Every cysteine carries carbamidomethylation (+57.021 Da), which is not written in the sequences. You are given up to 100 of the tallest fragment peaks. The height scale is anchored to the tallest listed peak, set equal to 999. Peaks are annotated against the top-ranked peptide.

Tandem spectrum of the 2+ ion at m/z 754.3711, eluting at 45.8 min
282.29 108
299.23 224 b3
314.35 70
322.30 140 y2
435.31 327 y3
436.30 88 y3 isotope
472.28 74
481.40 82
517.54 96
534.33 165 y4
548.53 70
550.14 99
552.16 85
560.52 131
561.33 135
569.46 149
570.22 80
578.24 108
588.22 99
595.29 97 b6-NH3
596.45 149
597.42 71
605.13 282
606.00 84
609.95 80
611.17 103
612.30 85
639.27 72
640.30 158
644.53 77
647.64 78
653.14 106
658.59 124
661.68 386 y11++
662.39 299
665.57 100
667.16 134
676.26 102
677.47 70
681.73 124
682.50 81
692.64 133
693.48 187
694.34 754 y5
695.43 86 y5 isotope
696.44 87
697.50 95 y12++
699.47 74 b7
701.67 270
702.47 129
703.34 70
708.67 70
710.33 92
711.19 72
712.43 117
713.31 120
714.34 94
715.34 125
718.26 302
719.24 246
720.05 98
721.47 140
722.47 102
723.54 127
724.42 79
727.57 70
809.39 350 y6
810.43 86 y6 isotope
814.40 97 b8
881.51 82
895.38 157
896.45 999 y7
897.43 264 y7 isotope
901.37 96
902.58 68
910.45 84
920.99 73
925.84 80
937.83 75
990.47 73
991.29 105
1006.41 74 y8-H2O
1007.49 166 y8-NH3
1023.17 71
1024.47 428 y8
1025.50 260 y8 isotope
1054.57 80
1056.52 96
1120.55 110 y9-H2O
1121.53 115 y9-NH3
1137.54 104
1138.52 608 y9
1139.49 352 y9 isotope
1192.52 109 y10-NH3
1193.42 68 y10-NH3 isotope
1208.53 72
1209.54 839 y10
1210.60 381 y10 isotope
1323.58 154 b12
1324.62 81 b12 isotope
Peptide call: NALANQSDCVLHR(+10.01) (confidence 0.99)
Modified residues: a heavy SILAC label on R13; Formula: C54[13C]6H100N18[15N]4O21S; Monoisotopic mass: 1506.7237 Da; Matched intensity: 51%; Cleavages seen: 12 of 12; Protein: Anaphase-promoting complex subunit 7 (ANAPC7, Q9UJX3); Location: 467-479; Order taken from the database: none

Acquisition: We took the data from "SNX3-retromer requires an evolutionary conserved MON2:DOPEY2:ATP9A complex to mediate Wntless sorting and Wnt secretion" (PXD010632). This sample is of Homo sapiens origin. Recorded for this sample: strain: RPE-1; material: cell lysate; extract: GFP nanotrap immunoprecipitation; silac channels: GFP (light), GFP-SNX3 (medium), GFP-SNX12 (heavy). Cleaved with trypsin. Instrument and fragmentation method: LTQ Orbitrap Velos, CID. Low-resolution MS/MS; allow 0.5 m/z on fragment masses.